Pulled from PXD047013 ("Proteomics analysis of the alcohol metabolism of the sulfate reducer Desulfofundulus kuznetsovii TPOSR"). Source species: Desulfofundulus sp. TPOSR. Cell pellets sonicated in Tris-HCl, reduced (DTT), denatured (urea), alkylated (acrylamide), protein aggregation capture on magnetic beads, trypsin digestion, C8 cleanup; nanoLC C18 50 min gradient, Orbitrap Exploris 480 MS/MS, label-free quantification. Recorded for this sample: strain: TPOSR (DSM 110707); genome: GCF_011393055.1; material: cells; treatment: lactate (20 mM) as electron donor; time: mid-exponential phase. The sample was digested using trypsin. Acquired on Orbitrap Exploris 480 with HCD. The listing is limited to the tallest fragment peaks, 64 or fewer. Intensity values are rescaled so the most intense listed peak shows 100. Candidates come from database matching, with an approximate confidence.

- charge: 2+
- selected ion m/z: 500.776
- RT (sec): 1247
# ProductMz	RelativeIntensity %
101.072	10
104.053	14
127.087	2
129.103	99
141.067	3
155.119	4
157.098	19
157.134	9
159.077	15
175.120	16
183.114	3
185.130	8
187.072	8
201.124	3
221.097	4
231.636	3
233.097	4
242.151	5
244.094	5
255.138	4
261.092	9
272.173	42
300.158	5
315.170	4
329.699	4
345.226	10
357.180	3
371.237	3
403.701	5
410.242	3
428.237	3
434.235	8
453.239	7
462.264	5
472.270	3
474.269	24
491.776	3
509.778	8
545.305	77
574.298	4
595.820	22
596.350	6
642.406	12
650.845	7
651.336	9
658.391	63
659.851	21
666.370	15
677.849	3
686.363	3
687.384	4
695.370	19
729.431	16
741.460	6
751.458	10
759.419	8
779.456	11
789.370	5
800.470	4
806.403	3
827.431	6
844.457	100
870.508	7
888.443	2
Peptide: GVN(deam)ALAEAVR
Certainty: confident
Elemental formula: C42H73N13O15
Theoretical neutral mass: 999.5349 Da
Bonds covered: 8 of 9
Protein match: Chaperonin GroEL (groEL, A0A1M6E6S5)
Order taken from the database: A8-V9
Annotation: 175.120 (y1), 345.226 (y3), 474.269 (y4), 545.305 (y5), 658.391 (y6), 329.699 (y6++), 729.431 (y7), 844.457 (y8), 472.270 (y9++), 157.098 (b2), 827.431 (y8-NH3), 129.103 (a2), 491.776 (p-H2O++), 157.134 (int AL-CO), 159.077 (int N(deam)A-CO), 185.130 (int AL), 187.072 (int N(deam)A), 300.158 (int N(deam)AL)